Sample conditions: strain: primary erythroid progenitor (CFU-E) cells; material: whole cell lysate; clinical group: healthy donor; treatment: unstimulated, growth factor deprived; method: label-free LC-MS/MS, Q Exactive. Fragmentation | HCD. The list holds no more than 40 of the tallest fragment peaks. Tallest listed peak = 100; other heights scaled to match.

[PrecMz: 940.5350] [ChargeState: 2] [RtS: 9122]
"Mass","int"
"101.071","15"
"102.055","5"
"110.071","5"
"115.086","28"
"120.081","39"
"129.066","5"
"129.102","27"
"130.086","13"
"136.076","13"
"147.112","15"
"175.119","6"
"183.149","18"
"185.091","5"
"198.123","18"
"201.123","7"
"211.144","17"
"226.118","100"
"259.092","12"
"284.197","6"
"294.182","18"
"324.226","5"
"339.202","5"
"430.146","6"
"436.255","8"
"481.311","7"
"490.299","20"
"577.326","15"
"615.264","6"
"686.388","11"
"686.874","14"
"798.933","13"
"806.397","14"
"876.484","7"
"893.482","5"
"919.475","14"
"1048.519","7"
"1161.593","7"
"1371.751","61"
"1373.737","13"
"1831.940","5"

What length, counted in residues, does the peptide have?
Its length is 17 residues.

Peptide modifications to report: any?
No reportable modification.

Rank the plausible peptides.
LGLPQPLLELNDSPVFK
Confidence in the match: very strong

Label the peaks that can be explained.
147.112 (y1) | 294.182 (y2) | 490.299 (y4) | 577.326 (y5) | 806.397 (y7) | 919.475 (y8) | 1048.519 (y9) | 1161.593 (y10) | 1371.751 (y12) | 686.388 (y12²⁺) | 798.933 (y14²⁺) | 284.197 (b3) | 129.102 (y1-H2O) | 130.086 (y1-NH3) | 1373.737 (b13-NH3) | 183.149 (int(LP-CO)) | 185.091 (int(SP)) | 198.123 (int(PQ-CO)) | 211.144 (int(LP)) | 226.118 (int(PQ)) | 324.226 (int(PLL)) | 339.202 (int(LPQ)) | 436.255 (int(LPQP)) | 101.071 (imm Q) | 102.055 (imm E) | 120.081 (imm F)

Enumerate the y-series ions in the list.
y1, y2, y4, y5, y7, y8, y9, y10, y12 and y14.

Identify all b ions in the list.
b3.

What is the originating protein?
Exportin-5 (XPO5, Q9HAV4), residues 814 to 830.